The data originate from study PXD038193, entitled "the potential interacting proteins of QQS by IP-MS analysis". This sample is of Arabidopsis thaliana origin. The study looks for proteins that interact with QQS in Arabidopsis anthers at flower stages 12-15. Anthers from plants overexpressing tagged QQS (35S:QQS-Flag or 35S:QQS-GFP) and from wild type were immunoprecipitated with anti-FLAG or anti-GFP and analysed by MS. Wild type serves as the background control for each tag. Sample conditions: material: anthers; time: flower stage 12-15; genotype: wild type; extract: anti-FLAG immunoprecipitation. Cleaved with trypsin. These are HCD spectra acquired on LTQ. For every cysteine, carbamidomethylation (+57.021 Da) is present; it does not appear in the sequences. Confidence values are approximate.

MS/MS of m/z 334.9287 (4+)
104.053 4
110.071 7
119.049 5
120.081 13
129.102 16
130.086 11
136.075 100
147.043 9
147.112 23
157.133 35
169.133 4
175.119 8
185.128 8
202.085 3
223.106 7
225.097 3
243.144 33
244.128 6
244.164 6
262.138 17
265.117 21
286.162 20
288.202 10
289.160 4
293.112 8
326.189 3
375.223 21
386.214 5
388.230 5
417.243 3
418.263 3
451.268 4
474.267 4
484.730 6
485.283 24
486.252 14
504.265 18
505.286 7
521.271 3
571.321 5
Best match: AIALSDDHKPNR (prob. 0.99)
Modifications: none
Intensity explained: 15%
Bonds covered: 6 of 11
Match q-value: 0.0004
Measured neutral mass: 1335.686 Da
Residues the ladder does not order: A1-I2, A3-L4, S5-D7, H8-K9
Ions assigned:
110.071	immonium H
157.133	a2
175.119	y1
185.128	b2
289.160	y2
326.189	y5++
386.214	y3
484.730	y8++